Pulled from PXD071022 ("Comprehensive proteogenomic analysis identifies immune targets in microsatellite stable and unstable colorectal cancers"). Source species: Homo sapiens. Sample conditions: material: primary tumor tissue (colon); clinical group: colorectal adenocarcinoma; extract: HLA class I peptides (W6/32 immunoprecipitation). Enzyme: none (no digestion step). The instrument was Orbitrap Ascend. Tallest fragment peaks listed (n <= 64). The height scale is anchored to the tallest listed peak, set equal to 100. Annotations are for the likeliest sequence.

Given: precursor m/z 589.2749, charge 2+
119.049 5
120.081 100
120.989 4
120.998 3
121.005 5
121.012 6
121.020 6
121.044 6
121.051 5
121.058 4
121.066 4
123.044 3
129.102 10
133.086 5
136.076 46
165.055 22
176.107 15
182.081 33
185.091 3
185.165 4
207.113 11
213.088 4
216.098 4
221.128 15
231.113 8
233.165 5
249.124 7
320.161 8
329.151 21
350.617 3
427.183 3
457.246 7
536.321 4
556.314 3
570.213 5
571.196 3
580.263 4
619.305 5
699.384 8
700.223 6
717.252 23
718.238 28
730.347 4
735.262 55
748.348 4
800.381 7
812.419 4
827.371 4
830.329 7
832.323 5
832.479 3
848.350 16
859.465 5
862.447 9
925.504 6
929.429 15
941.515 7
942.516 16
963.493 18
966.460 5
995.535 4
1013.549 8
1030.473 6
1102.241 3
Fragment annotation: 182.081 is y1 +Y, 329.151 is y2 +F, 457.246 is y3 +K, 556.314 is y4 +V, 800.381 is y6 +ED, 929.429 is y7 +E, 1030.473 is y8 +T, 249.124 is b2 +FT, 231.113 is b2-18, 221.128 is a2, 120.081 is F immonium, 136.076 is Y immonium
Matches: {"FTEEDVKFY": "very strong, 99%"}
PTMs: none
Molecular formula: C56H76N10O18
Theoretical neutral mass: 1176.5339 Da
Backbone bonds with an ion: 7 of 8
Probable second peptide in the scan: TNTYYLRTF (2+), giving 216.098 is b2, 536.321 is y4, 699.384 is y5, 862.447 is y6, 963.493 is y7